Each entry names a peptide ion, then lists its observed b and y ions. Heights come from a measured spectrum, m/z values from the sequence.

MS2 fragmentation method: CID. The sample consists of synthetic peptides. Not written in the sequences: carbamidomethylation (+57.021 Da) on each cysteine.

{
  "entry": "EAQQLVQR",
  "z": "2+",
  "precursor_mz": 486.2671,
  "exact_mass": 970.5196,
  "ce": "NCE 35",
  "peak_list": [[175.119, 290, "y1"], [201.087, 10, "b2"], [303.178, 1000, "y2"], [329.146, 30, "b3"], [386.227, 260, "y6^2"], [402.246, 910, "y3"], [421.746, 40, "y7^2"], [457.204, 30, "b4"], [515.330, 480, "y4"], [570.288, 110, "b5"], [643.389, 360, "y5"], [669.357, 110, "b6"], [771.447, 50, "y6"], [797.415, 90, "b7"]]
}

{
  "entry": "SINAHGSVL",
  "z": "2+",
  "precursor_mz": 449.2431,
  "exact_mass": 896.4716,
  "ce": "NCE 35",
  "peak_list": [[132.102, 130, "y1"], [201.123, 250, "b2"], [231.170, 140, "y2"], [315.166, 30, "b3"], [318.202, 20, "y3"], [349.185, 20, "y7^2"], [375.224, 120, "y4"], [383.696, 220, "b8^2"], [386.203, 20, "b4"], [405.727, 30, "y8^2"], [512.283, 40, "y5"], [523.262, 50, "b5"], [583.320, 80, "y6"], [667.316, 210, "b7"], [697.363, 980, "y7"], [766.384, 1000, "b8"]]
}

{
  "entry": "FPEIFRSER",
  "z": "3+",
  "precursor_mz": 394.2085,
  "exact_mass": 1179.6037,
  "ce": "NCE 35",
  "peak_list": [[245.128, 30, "b2"], [347.685, 20, "y5^2"], [404.227, 50, "y6^2"], [468.749, 320, "y7^2"], [517.275, 1000, "y8^2"]]
}

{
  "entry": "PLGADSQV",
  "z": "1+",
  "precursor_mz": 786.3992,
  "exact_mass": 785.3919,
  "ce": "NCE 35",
  "peak_list": [[246.145, 20, "y2"], [268.166, 60, "b3"], [333.177, 20, "y3"], [339.203, 170, "b4"], [448.204, 30, "y4"], [454.230, 1000, "b5"], [519.241, 40, "y5"], [541.262, 360, "b6"], [576.262, 160, "y6"], [669.320, 900, "b7"], [689.346, 80, "y7"]]
}

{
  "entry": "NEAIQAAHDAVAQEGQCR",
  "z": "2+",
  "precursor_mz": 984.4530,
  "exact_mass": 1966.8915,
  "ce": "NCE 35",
  "peak_list": [[315.130, 180, "b3"], [335.150, 50, "y2"], [428.214, 80, "b4"], [463.208, 30, "y3"], [520.230, 400, "y4"], [556.273, 30, "b5"], [560.773, 20, "b11^2"], [567.254, 20, "y10^2"], [627.310, 110, "b6"], [635.783, 10, "y11^2"], [649.272, 290, "y5"], [660.321, 20, "b13^2"], [671.302, 50, "y12^2"], [698.347, 110, "b7"], [706.820, 30, "y13^2"], [753.353, 60, "b15^2"], [770.850, 100, "y14^2"], [777.331, 290, "y6"], [817.382, 20, "b16^2"], [827.392, 200, "y15^2"], [835.406, 240, "b8"], [848.368, 1000, "y7"], [862.910, 500, "y16^2"], [897.397, 20, "b17^2"], [927.432, 100, "y17^2"], [947.436, 300, "y8"], [950.433, 520, "b9"], [1018.473, 780, "y9"], [1021.470, 250, "b10"], [1120.538, 630, "b11"], [1133.500, 660, "y10"], [1191.575, 230, "b12"], [1270.559, 980, "y11"], [1319.634, 130, "b13"], [1341.596, 620, "y12"], [1412.634, 450, "y13"], [1448.676, 200, "b14"], [1505.698, 40, "b15"], [1540.692, 150, "y14"], [1633.756, 70, "b16"], [1653.776, 30, "y15"], [1793.787, 30, "b17"]]
}

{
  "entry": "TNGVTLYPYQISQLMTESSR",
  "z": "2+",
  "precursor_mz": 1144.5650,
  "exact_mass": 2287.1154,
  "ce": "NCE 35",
  "peak_list": [[349.183, 10, "y3"], [372.188, 20, "b4"], [478.226, 20, "y4"], [579.273, 40, "y5"], [586.320, 30, "b6"], [710.314, 60, "y6"], [721.851, 20, "y12^2"], [749.383, 70, "b7"], [770.377, 30, "y13^2"], [823.398, 70, "y7"], [851.909, 50, "y14^2"], [951.456, 40, "y8"], [958.975, 30, "y16^2"], [1008.509, 40, "y17^2"], [1009.499, 40, "b9"], [1037.020, 50, "y18^2"], [1038.488, 180, "y9"], [1094.041, 30, "y19^2"], [1151.573, 40, "y10"], [1250.642, 50, "b11"], [1279.631, 40, "y11"], [1442.694, 10, "y12"], [1465.732, 30, "b13"], [1539.747, 1000, "y13"], [1578.816, 20, "b14"], [1702.811, 280, "y14"], [1709.857, 20, "b15"], [1815.895, 30, "y15"], [1916.942, 40, "y16"], [1939.947, 10, "b17"]]
}

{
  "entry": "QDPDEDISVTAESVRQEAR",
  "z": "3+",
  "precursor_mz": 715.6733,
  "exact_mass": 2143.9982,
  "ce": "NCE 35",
  "peak_list": [[244.093, 30, "b2"], [246.156, 40, "y2"], [423.233, 20, "y7^2"], [523.273, 30, "y9^2"], [573.797, 100, "y10^2"], [623.331, 60, "y11^2"], [666.847, 240, "y12^2"], [723.389, 130, "y13^2"], [780.902, 300, "y14^2"], [845.459, 120, "y7"], [902.937, 30, "y16^2"], [951.464, 1000, "y17^2"], [1008.977, 10, "y18^2"]]
}

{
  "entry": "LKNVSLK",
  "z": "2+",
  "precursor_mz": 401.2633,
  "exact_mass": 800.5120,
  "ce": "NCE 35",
  "peak_list": [[147.113, 70, "y1"], [242.186, 140, "b2"], [260.197, 30, "y2"], [271.668, 10, "b5^2"], [328.211, 30, "b6^2"], [344.721, 190, "y6^2"], [347.229, 80, "y3"], [356.229, 50, "b3"], [446.297, 90, "y4"], [455.298, 30, "b4"], [542.330, 40, "b5"], [560.340, 1000, "y5"], [655.414, 90, "b6"], [688.435, 120, "y6"]]
}

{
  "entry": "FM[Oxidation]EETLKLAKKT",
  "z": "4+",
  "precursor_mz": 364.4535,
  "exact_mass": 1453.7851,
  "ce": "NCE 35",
  "peak_list": [[120.066, 309, "y1"], [187.464, 15, "y5^3"], [248.160, 29, "y2"], [267.857, 59, "y7^3"], [280.692, 59, "y5^2"], [295.111, 103, "b2"], [301.539, 382, "y8^3"], [344.739, 794, "y6^2"], [376.255, 309, "y3"], [387.568, 103, "y10^3"], [401.281, 221, "y7^2"], [403.218, 88, "b10^3"], [424.154, 147, "b3"], [436.579, 632, "y11^3"], [445.916, 427, "b11^3"], [447.293, 44, "y4"], [448.215, 15, "b7^2"], [451.805, 1000, "y8^2"], [504.757, 15, "b8^2"], [516.327, 59, "y9^2"], [553.196, 88, "b4"], [560.377, 44, "y5"], [580.848, 29, "y10^2"], [604.323, 29, "b10^2"]]
}

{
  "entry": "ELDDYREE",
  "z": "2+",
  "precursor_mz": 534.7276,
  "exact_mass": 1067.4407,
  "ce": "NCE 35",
  "peak_list": [[243.134, 60, "b2"], [277.103, 100, "y2"], [298.637, 10, "y4^2"], [356.151, 20, "y5^2"], [358.161, 40, "b3"], [396.680, 20, "b6^2"], [413.664, 230, "y6^2"], [433.204, 1000, "y3"], [461.201, 40, "b7^2"], [470.206, 140, "y7^2"], [473.188, 80, "b4"], [596.267, 580, "y4"], [636.251, 40, "b5"], [711.294, 300, "y5"], [792.352, 20, "b6"], [826.321, 410, "y6"], [921.395, 30, "b7"]]
}

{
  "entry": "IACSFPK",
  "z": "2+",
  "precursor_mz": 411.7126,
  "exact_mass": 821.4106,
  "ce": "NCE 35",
  "peak_list": [[185.128, 250, "b2"], [244.166, 60, "y2"], [319.652, 110, "y5^2"], [345.159, 90, "b3"], [355.171, 20, "y6^2"], [391.234, 30, "y3"], [478.266, 140, "y4"], [579.260, 30, "b5"], [638.297, 1000, "y5"], [676.312, 10, "b6"], [709.334, 330, "y6"]]
}

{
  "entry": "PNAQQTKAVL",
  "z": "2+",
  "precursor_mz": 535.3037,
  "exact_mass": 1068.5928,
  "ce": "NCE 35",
  "peak_list": [[212.103, 90, "b2"], [231.170, 90, "y2"], [283.140, 80, "b3"], [302.207, 40, "y3"], [384.704, 30, "b7^2"], [394.237, 70, "y7^2"], [411.199, 540, "b4"], [420.222, 310, "b8^2"], [430.302, 60, "y4"], [469.756, 1000, "b9^2"], [486.777, 40, "y9^2"], [539.257, 60, "b5"], [640.305, 200, "b6"], [659.409, 40, "y6"], [768.400, 220, "b7"], [787.467, 20, "y7"], [839.437, 160, "b8"], [858.504, 80, "y8"], [938.505, 50, "b9"]]
}